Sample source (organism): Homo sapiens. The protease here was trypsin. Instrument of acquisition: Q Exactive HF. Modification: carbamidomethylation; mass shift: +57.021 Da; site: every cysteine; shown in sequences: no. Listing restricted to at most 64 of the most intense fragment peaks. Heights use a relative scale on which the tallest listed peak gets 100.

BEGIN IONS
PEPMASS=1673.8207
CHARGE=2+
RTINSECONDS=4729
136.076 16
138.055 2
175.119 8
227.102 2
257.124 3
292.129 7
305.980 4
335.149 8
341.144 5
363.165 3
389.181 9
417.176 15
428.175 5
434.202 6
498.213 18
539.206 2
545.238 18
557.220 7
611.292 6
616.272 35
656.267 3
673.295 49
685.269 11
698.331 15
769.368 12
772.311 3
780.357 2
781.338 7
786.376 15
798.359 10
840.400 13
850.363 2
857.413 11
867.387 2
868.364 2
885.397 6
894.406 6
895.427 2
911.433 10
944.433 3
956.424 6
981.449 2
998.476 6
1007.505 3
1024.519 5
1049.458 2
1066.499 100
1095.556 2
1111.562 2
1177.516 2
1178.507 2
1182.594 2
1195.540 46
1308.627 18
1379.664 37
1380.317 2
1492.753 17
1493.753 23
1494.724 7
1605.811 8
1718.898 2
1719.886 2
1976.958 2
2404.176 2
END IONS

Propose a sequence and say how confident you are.
[Gln->pyro-Glu]-QAAYQAGLASPENSEQLIIALEPEAASIYCR 99%

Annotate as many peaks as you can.
Imm-Y 136.076, y1 175.119, internal-PE 227.102, internal-QAG 257.124, internal-YQ 292.129, y2 335.149, internal-PEN 341.144, internal-AYQ 363.165, a4 389.181, b4 417.176, internal-SPEN 428.175, internal-AAYQ 434.202, y3 498.213, b5 545.238, internal-PENSE 557.220, y4 611.292, b6 616.272, b7-NH3 656.267, b7 673.295, y5 698.331, y6 769.368, b8 786.376, y7 840.400, b9 857.413, y9-NH3 1049.458, y9 1066.499, y10-H2O 1177.516, y10-NH3 1178.507, y10 1195.540, y11 1308.627, y12 1379.664, y13 1492.753, y13 isotope 1493.753, y14 1605.811, y15 1718.898

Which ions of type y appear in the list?
y1, y2, y3, y4, y5, y6, y7, y9, y10, y11, y12, y13, y14 and y15.